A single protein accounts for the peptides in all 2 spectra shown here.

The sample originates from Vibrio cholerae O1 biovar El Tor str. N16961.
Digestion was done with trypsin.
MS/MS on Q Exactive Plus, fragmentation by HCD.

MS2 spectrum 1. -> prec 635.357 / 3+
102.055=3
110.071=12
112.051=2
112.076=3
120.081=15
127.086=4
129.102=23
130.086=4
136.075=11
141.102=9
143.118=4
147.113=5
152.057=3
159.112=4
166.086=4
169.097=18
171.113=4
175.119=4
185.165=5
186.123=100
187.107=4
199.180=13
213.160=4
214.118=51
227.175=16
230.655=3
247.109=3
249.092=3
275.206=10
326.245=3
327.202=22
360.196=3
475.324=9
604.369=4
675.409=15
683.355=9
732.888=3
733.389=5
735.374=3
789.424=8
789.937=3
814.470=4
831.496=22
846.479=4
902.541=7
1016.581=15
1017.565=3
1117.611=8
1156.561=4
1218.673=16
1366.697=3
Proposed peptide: NVILVM[Oxidation]TTNAGVAETVKK
Est. probability: 0.99
Matched peaks:
m/z 186.123: a_2
m/z 214.118: b_2
m/z 129.102: y_1-H2O
m/z 831.496: y_8
m/z 327.202: b_3
m/z 1218.673: y_12
m/z 227.175: int(IL)
m/z 1016.581: y_10
m/z 675.409: y_6
m/z 199.180: int(IL-CO)
m/z 275.206: y_2
m/z 475.324: y_4
m/z 683.355: y_13^2
m/z 1117.611: y_11
m/z 789.424: y_15^2
m/z 902.541: y_9
m/z 147.113: y_1
m/z 185.165: int(VI-CO)
m/z 733.389: y_14^2 13C
m/z 130.086: y_1-NH3
m/z 814.470: y_8-NH3
m/z 604.369: y_5
m/z 171.113: int(VA)
m/z 143.118: int(VA-CO)
m/z 213.160: int(VI)
m/z 247.109: int(VM[Oxidation])
m/z 732.888: y_14^2
m/z 360.196: int(LVM[Oxidation])
m/z 326.245: int(VIL)
m/z 102.055: imm(E)
m/z 249.092: int(M[Oxidation]T)

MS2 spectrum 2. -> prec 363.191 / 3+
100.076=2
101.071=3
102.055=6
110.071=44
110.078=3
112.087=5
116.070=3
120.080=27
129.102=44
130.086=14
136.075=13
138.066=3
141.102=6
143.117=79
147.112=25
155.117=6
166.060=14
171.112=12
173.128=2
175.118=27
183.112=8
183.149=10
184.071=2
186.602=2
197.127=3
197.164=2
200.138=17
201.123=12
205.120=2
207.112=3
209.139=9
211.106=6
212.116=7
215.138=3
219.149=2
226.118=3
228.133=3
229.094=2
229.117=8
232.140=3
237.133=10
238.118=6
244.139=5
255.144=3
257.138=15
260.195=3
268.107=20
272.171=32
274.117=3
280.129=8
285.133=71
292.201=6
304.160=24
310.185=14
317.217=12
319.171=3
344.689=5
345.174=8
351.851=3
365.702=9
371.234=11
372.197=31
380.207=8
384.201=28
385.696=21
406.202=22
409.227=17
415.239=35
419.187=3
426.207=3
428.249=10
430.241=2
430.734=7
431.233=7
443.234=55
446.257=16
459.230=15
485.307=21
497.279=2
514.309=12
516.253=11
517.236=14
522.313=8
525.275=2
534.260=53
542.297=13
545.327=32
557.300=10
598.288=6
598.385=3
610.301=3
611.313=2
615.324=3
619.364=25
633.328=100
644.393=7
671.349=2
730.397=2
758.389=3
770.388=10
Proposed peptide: AVFHVQSSGR
Est. probability: 0.99
Matched peaks:
m/z 633.328: y_6
m/z 143.117: a_2
m/z 534.260: y_5
m/z 110.071: imm(H)
m/z 384.201: int(VFH)
m/z 175.118: y_1
m/z 120.080: imm(F)
m/z 406.202: y_4
m/z 385.696: y_7^2
m/z 459.230: y_8^2
m/z 517.236: y_5-NH3
m/z 171.112: b_2
m/z 516.253: y_5-H2O
m/z 770.388: y_7
m/z 112.087: imm(R-NH3)
m/z 319.171: y_3
m/z 232.140: y_2
m/z 101.071: imm(Q)
m/z 615.324: y_6-H2O

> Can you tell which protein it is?
ATP-dependent Clp protease, ATP-binding subunit ClpA (VC_1144, Q9KSW2).

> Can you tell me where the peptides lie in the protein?
AVFHVQSSGR (91-100), NVILVMTTNAGVAETVKK (601-618).

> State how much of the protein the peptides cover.
Coverage by residue: 28 of 756 (4%).